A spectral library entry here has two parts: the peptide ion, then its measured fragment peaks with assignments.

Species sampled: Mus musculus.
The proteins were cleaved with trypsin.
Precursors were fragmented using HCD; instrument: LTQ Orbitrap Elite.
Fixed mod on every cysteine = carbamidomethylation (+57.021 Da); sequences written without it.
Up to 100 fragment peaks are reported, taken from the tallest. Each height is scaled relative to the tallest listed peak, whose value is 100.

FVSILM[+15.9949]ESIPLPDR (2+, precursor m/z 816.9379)
155.081 | 4
173.128 | 3 "internal SI-28"
175.118 | 6 "y(1)"
181.555 | 9
201.123 | 3 "internal SI"
219.149 | 18 "a(2)"
239.094 | 1
247.143 | 11 "b(2)"
277.083 | 2 "internal M[+15.9949]E"
282.179 | 1
299.061 | 2
301.058 | 1
314.206 | 3 "internal SIL"
316.165 | 11 "b(3)-18"
334.176 | 9 "b(3)"
339.203 | 2
355.069 | 3
357.068 | 3
378.180 | 1
387.198 | 33 "y(3)"
390.168 | 3 "internal LM[+15.9949]E"
397.185 | 1
401.255 | 3
419.266 | 3 "a(4)"
427.206 | 2
429.248 | 12 "b(4)-18"
432.248 | 2
443.187 | 3
443.258 | 2
447.258 | 3 "b(4)"
459.190 | 3
461.246 | 2
483.746 | 4
500.282 | 5 "y(4)"
519.265 | 5
526.777 | 4
537.260 | 1
542.331 | 3 "b(5)-18"
555.243 | 1
560.339 | 3 "b(5)"
572.275 | 4
590.288 | 5
593.810 | 5 "y(10)^2"
597.334 | 100 "y(5)"
597.446 | 2
611.353 | 2
629.366 | 1
643.362 | 2
659.308 | 2
662.370 | 2
685.362 | 2
689.363 | 2 "b(6)-18"
699.327 | 2
707.384 | 3 "b(6)"
710.417 | 11 "y(6)"
719.335 | 2
742.449 | 2
754.386 | 2
772.394 | 5
784.937 | 4 "parent-64^2"
790.410 | 2
791.391 | 1
797.450 | 16 "y(7)"
799.443 | 2
800.401 | 1
807.929 | 2 "parent-18^2"
808.423 | 3 "parent-17^2"
808.914 | 2
836.419 | 4 "b(7)"
850.890 | 1
853.406 | 5
854.393 | 2
856.413 | 3
871.451 | 12
889.475 | 2
905.438 | 6 "b(8)-18"
919.449 | 2
923.446 | 3 "b(8)"
926.490 | 18 "y(8)"
972.532 | 2 "b(9)-64"
988.547 | 1
1000.505 | 2
1001.509 | 2
1009.530 | 6 "y(9)-64"
1018.518 | 10 "b(9)-18"
1020.515 | 2
1036.534 | 3 "b(9)"
1037.528 | 5
1040.484 | 1
1052.542 | 3
1073.523 | 22 "y(9)"
1119.563 | 4
1122.612 | 6 "y(10)-64"
1186.609 | 18 "y(10)"
1228.669 | 2 "b(11)-18"
1229.639 | 2
1266.632 | 2
1299.700 | 3 "y(11)"
1322.725 | 1 "y(12)-64"
1386.724 | 9 "y(12)"
Match confidence: very strong, 99%

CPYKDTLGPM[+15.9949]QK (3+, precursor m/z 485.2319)
129.102 | 7 "y(1)-18"
130.086 | 1 "y(1)-17"
133.033 | 1
133.042 | 23 "a(1)"
136.075 | 4 "immonium Y"
147.113 | 2 "y(1)"
171.076 | 2
175.118 | 2
181.543 | 2
181.563 | 4
185.147 | 1
185.164 | 23
187.145 | 1
199.072 | 2
213.159 | 15
218.149 | 2
226.118 | 3
230.095 | 1 "a(2)"
230.187 | 1
241.064 | 2
251.147 | 1
258.089 | 2 "b(2)"
260.133 | 5 "y(4)^2"
267.116 | 1
271.656 | 1
274.121 | 3
275.171 | 1 "y(2)"
282.180 | 2
288.643 | 6 "y(5)^2"
299.669 | 9
345.193 | 4
354.216 | 2
355.180 | 1
367.162 | 2
369.119 | 1
370.679 | 8
371.169 | 3
372.224 | 8
373.190 | 20
374.159 | 4 "b(6)-18^2"
379.684 | 65
383.166 | 3 "b(6)^2"
389.217 | 2
416.705 | 4
421.154 | 1 "b(3)"
422.205 | 2 "y(3)"
425.709 | 11
430.702 | 2 "b(7)-18^2"
431.888 | 1 "y(11)^3"
433.267 | 1
436.222 | 3
439.712 | 2 "b(7)^2"
444.208 | 2
445.714 | 2
454.223 | 2
455.260 | 2 "y(4)-64"
457.222 | 1
460.248 | 5
462.767 | 2
463.897 | 2 "parent-64^3"
466.235 | 1
473.227 | 3
476.250 | 1
478.579 | 1
478.909 | 2
479.230 | 5 "parent-18^3"
483.257 | 3
501.272 | 5
512.283 | 6 "y(5)-64"
519.261 | 7 "y(4)"
522.775 | 2
526.809 | 8
558.251 | 2
573.298 | 2
573.805 | 3
576.281 | 18 "y(5)"
576.840 | 1
596.344 | 1
598.330 | 100
598.801 | 2 "y(10)^2"
600.335 | 7
607.287 | 2
615.830 | 2
619.858 | 5
647.328 | 5 "y(11)^2"
654.838 | 1
663.377 | 1
689.357 | 3 "y(6)"
699.405 | 3
720.363 | 2
738.379 | 4
741.338 | 1
747.305 | 1 "b(6)-18"
748.300 | 3 "b(6)-17"
758.360 | 58
765.328 | 2 "b(6)"
820.417 | 2
837.445 | 2
871.449 | 3
924.513 | 3
Match confidence: very strong, 99%